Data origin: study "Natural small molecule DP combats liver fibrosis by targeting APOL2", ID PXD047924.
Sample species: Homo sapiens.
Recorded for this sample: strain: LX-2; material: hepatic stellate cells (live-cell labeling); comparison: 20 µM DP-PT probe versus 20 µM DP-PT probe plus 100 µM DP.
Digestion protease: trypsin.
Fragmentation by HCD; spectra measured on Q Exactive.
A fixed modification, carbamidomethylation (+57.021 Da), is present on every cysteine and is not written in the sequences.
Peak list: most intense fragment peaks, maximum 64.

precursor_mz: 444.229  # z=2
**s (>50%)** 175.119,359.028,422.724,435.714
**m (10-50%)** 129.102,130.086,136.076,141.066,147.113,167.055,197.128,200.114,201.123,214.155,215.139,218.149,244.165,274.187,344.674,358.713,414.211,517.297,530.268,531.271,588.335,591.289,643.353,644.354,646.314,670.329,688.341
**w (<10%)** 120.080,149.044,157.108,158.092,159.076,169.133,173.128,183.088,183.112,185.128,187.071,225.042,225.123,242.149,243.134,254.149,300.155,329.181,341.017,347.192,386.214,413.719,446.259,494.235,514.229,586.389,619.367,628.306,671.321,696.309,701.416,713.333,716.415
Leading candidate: [Carbamyl]-RPPGFDR - 90%
Modifications: carbamylation on the N-terminus; Chemical formula: C38H58N14O11; Matched intensity: 29%; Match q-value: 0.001; Neutral mass: 886.443 Da; Order not shown by the fragments: G4-D6
Identified fragments: y1 at 175.119; y4 at 494.235; y5 at 591.289; y6 at 688.341; y6^2 at 344.674; b1 at 200.114; b6 at 713.333; y1-18 at 157.108; y1-17 at 158.092; y6-18 at 670.329; b6-17 at 696.309; parent-17^2 at 435.714; PPGFD internal at 514.229; Imm-F at 120.080